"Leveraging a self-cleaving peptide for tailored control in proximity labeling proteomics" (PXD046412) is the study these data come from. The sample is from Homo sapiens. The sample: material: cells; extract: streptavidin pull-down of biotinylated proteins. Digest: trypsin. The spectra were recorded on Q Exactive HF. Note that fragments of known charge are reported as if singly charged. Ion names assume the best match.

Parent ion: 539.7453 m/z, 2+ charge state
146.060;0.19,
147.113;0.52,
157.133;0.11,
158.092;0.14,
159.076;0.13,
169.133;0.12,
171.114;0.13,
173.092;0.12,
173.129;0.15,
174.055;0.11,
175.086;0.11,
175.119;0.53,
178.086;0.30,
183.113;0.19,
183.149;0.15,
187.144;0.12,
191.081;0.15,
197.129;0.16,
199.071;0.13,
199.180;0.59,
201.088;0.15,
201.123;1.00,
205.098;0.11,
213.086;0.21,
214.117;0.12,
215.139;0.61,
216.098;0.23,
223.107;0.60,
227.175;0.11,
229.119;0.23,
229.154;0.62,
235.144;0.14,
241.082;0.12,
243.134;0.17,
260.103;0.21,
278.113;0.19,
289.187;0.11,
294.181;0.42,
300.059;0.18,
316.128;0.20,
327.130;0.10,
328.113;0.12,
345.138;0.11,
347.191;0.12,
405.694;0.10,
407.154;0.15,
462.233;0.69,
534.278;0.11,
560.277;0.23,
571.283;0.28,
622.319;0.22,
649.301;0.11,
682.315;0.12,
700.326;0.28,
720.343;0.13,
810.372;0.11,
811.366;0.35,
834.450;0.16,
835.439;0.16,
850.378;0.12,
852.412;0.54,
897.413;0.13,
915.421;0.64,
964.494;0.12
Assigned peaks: 915.421: y7; 223.107: a2; 147.113: y1; 294.181: y2; 811.366: y6-NH3; 700.326: y5; 571.283: y4; 407.154: internal ESW(kyn); 897.413: y7-H2O; 682.315: y5-H2O; 345.138: internal SQE; 810.372: y6-H2O; 405.694: y6-H2O(2+); 327.130: internal SQE-H2O
Candidates:
#1 YSQESW(kyn)FK (0.90)
Mods: oxidation to kynurenine on W6; Monoisotopic mass: 1077.4767 Da; Precursor mass error: -0.6 ppm; Source protein: Protein AHNAK2 (AHNAK2, Q8IVF2); Organism: Homo sapiens; Residues whose order the peaks leave open: S2-Q3, S5-W6